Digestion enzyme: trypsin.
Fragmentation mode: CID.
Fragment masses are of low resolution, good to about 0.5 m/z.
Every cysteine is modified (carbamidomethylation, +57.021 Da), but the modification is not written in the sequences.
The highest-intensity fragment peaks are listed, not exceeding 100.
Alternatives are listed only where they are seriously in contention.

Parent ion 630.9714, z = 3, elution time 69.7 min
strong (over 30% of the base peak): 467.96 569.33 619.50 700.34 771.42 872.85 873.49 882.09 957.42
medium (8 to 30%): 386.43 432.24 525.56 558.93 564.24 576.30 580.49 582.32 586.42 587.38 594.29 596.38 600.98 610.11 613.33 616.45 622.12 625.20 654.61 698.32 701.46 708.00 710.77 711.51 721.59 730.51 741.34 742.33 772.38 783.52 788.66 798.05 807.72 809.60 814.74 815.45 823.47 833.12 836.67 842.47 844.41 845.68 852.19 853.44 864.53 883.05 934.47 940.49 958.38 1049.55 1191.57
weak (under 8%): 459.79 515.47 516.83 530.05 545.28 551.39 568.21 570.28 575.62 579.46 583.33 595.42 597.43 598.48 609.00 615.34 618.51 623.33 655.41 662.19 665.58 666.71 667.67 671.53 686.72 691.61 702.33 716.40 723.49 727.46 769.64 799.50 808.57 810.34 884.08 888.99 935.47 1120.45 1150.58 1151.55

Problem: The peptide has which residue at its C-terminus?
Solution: K, that is, lysine.

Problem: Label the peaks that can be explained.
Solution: y6++ (386.43); y3+ (432.24); y7++ (467.96); y8++ (525.56); y4+ (569.33); y4+ 13C (570.28); b6+ (594.29); b11++ (596.38); precursor-H2O+++ (625.20); y5+ (700.34); y5+ 13C (701.46); b13++ (730.51); b7+ (741.34); b7+ 13C (742.33); y6+ (771.42); y6+ 13C (772.38); b14++ (823.47); b8+ (842.47); y14++ (853.44); b15++ (872.85); y15++ (882.09); y7+ (934.47); y7+ 13C (935.47); b9+ (957.42); b9+ 13C (958.38); y8+ (1049.55); b10+ (1120.45); y9+ (1150.58); y9+ 13C (1151.55); b11+ (1191.57)

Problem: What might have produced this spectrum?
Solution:
1) KGSGYTFTDYAMHWVK, 99%

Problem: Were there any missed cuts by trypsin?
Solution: missed=1; after K1.

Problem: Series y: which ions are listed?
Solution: y3, y4, y5, y6, y7, y8, y9, y14 and y15.

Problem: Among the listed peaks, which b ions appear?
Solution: b6, b7, b8, b9, b10, b11, b13, b14 and b15.

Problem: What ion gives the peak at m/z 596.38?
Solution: The peak at m/z 596.38 is b11++: the first 11 residues (KGSGYTFTDYA), charge 2+.